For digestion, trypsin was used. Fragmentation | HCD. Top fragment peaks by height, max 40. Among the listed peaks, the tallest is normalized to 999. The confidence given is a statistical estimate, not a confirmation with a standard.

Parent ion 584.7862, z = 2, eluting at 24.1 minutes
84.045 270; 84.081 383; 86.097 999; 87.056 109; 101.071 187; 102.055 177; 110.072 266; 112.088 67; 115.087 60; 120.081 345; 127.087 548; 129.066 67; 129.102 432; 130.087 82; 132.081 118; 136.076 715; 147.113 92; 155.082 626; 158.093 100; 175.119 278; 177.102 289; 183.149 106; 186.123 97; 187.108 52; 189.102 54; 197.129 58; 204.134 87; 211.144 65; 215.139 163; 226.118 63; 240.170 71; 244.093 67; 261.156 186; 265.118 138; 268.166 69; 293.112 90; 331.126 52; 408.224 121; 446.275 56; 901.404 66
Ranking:
1. GPIYSNEFGK[+57.0215] - 0.20
2. GPIYSNE[+57.0215]FGK - 0.05
Localization is not certain.
Marked peaks under the best match: 84.045 imm. E-H2O, 86.097 imm. L/I, 87.056 imm. N, 102.055 imm. E, 120.081 imm. F, 127.087 a2, 136.076 imm. Y, 155.082 b2, 183.149 internal PI-CO, 186.123 y1-H2O, 187.108 y1-NH3, 204.134 y1, 211.144 internal PI, 240.170 a3, 244.093 internal NE, 261.156 y2, 268.166 b3, 331.126 internal SNE, 408.224 y3, 901.404 y7